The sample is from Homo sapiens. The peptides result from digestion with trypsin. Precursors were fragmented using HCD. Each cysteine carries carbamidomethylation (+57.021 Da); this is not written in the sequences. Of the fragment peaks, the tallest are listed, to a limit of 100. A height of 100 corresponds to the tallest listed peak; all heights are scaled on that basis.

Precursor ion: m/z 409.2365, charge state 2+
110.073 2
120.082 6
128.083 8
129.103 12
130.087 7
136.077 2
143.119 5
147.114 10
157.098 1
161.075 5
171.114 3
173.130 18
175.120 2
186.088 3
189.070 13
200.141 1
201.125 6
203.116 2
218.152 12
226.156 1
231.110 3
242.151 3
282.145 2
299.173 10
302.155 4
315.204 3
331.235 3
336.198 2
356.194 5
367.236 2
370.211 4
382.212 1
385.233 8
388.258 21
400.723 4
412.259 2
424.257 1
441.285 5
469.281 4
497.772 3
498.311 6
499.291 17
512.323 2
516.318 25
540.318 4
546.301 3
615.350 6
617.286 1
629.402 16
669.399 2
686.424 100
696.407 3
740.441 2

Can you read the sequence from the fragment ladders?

The neutral mass calculated from the precursor m/z 409.2365 and charge 2+ is 816.458 Da.

y series | from C-terminus | start H2O + H+ (19.018):
y1 147.114: +128.096 = K
y2 218.152: +71.038 = A
y3 331.235: +113.083 = L/I
y4 388.258: +57.023 = G
y5 516.318: +128.060 = Q
y6 629.402: +113.084 = L/I
y7 686.424: +57.022 = G
From the end of the y ladder to the whole peptide (MH+): 131.04 = M

In the b series, reading runs from the N-terminus and begins at a proton (1.007):
b2 189.070: +188.063 = a gap that fits G + M, or S + T (order open)
b3 302.155: +113.085 = L/I

Peptide: MGIQGLAK | calculated mass: 816.453 Da. The mass differences alone cannot distinguish L from I.

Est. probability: 0.99
Peaks accounted for:
129.103	y1-H2O
130.087	y1-NH3
143.119	GI-CO internal
147.114	y1
161.075	a2
171.114	GI internal
186.088	QG internal
189.070	b2
200.141	y2-H2O
201.125	y2-NH3
218.152	y2
242.151	IQ internal
299.173	GIQ internal
302.155	b3
315.204	y6^2
331.235	y3
356.194	GIQG internal
370.211	QGLA internal
388.258	y4
400.723	precursor-NH3^2
412.259	IQGL internal
499.291	y5-NH3
516.318	y5
629.402	y6
669.399	y7-NH3
686.424	y7